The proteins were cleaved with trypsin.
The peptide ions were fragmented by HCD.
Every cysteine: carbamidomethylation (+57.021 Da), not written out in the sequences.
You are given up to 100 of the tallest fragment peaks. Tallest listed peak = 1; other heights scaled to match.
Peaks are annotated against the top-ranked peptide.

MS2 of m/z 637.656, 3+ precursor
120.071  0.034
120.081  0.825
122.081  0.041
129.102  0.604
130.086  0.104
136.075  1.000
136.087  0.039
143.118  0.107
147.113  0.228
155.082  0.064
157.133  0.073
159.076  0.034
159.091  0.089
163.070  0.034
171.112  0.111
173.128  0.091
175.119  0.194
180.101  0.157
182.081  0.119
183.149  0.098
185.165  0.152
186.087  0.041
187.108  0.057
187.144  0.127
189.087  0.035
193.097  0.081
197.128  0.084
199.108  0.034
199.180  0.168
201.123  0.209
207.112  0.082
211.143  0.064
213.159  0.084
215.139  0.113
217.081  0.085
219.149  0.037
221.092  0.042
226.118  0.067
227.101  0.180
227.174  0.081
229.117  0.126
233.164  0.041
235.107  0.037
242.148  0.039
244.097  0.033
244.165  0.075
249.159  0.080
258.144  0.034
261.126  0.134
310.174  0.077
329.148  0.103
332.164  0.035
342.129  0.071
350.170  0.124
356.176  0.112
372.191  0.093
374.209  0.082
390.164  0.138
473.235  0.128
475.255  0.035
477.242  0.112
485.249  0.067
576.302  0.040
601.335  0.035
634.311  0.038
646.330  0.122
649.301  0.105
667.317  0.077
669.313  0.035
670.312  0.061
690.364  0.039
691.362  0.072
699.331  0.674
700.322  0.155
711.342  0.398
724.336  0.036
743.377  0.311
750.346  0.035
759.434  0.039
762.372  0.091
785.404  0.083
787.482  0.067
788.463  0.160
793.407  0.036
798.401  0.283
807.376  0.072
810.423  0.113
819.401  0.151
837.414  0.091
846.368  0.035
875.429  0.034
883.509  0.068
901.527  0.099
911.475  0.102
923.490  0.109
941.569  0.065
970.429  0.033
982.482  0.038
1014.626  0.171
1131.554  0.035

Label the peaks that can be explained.
y1 +K (147.113), y2 +Y (310.174), y3 +Y (473.235), y5 +PE (699.331), y5(2+) (350.170), y6 +V (798.401), y7 +I (911.475), y9 +GY (1131.554), b3 +IAM[Oxidation] (332.164), b6 +YAT (667.317), b8 +IG (837.414), y1-H2O (129.102), y1-NH3 (130.086), b6-H2O (649.301), b7-H2O (762.372), b8-H2O (819.401), b9-H2O (982.482), a2 (157.133), internal PEY (390.164), imm. Y (136.075)

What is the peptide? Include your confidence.
IAM[Oxidation]YATIGYIVPEYYK
Certainty: 98%
Other possibilities: none

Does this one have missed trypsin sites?
Missed cleavages: none.

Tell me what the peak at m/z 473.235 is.
At m/z 473.235: y3, corresponding to the last 3 residues (YYK), charge 1+.

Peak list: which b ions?
b3, b6 and b8.

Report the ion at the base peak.
The ion at m/z 136.075 is imm. Y, corresponding to the immonium ion of tyrosine.